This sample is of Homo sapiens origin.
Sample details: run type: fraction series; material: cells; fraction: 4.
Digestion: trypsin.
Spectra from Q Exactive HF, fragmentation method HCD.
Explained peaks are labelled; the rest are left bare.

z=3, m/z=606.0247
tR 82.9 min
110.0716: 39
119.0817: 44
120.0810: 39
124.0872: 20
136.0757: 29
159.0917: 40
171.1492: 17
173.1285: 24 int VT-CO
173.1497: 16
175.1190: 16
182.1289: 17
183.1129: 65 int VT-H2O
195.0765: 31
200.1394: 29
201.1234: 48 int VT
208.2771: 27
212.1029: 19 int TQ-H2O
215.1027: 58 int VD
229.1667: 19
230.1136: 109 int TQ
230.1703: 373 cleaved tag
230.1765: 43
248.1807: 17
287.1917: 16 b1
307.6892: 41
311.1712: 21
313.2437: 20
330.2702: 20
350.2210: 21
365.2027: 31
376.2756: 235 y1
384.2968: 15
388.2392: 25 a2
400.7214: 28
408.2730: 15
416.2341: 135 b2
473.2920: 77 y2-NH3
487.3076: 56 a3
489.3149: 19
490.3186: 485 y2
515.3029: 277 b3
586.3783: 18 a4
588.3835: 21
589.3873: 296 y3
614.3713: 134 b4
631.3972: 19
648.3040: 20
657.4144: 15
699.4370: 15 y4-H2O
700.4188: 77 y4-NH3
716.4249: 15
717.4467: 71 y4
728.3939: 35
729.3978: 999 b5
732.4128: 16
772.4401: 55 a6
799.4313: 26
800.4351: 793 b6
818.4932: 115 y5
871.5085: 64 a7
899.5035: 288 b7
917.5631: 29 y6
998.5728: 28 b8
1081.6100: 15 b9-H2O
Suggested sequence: (+229.16)-GEVVDAVVTQVNK(+229.16) (0.99)
Chemical formula: C74[13C]8H140N18[15N]2O25; Calculated mass: 1815.0508 Da; Intensity explained: 86%; Backbone bonds with an ion: 12 of 12; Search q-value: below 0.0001; Source protein: DNA-directed RNA polymerase II subunit RPB7 (POLR2G, P62487); Taxon: Homo sapiens; Observed mass: 1815.052 Da